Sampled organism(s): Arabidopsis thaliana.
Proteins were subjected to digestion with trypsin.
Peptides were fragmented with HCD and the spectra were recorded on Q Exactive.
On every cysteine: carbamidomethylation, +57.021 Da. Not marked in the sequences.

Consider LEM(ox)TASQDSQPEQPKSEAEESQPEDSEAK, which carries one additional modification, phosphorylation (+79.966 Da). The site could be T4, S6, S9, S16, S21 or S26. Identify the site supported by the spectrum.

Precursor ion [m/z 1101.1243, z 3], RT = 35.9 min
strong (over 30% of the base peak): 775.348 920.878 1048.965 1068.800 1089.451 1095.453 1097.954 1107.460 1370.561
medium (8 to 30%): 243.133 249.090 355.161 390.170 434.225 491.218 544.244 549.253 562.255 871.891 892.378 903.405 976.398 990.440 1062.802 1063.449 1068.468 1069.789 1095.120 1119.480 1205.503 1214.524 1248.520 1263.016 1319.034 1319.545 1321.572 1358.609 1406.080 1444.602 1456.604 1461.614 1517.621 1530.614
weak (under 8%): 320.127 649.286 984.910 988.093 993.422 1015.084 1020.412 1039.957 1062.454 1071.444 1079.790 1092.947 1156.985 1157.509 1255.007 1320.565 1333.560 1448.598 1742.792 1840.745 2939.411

The peptide is LEM(ox)TASQDSQPEQPKS(ph)EAEESQPEDSEAK, with the modification on S16. Evidence: y9 at 990.440, y10 at 1119.480 and y11 at 1248.520. Fits S16. Does not fit S21. A fit to y16^2+ at 920.878, y19^2+ at 1097.954 and b13 at 1461.614 is obtained with S16 and not with S9. Judged by y16^2+ at 920.878, y19^2+ at 1097.954 and y21^2+ at 1205.503, the fit is to S16 and not to S6.

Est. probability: 99%
Matched peaks: 243.133 (b2) | 249.090 (internal-M(ox)T) | 320.127 (internal-M(ox)TA) | 355.161 (internal-QPE) | 390.170 (b3) | 434.225 (y4) | 491.218 (b4) | 544.244 (b5-H2O) | 549.253 (y5) | 562.255 (b5) | 649.286 (b6) | 775.348 (y7) | 871.891 (y16-H3PO4^2+) | 892.378 (b8) | 903.405 (y8) | 920.878 (y16^2+) | 976.398 (y17-NH3^2+) | 984.910 (y17^2+) | 990.440 (y9) | 1020.412 (y27^3+) | 1048.965 (y19-H3PO4^2+) | 1068.468 (prec-H3PO4^3+) | 1068.800 (prec-H3PO4^3+ M+1) | 1079.790 (prec-CH4SO^3+) | 1089.451 (b10-H2O) | 1095.120 (prec-H2O^3+) | 1095.453 (prec-NH3^3+) | 1097.954 (y19^2+) | 1107.460 (b10) | 1119.480 (y10) | 1205.503 (y21^2+) | 1248.520 (y11) | 1255.007 (b22-H2O^2+) | 1263.016 (y22^2+) | 1321.572 (y24-H3PO4^2+) | 1333.560 (b12) | 1370.561 (y24^2+) | 1406.080 (y25^2+) | 1444.602 (b13-NH3) | 1448.598 (y13) | 1456.604 (y26^2+) | 1461.614 (b13) | 1517.621 (y14-H3PO4) | 1840.745 (y16)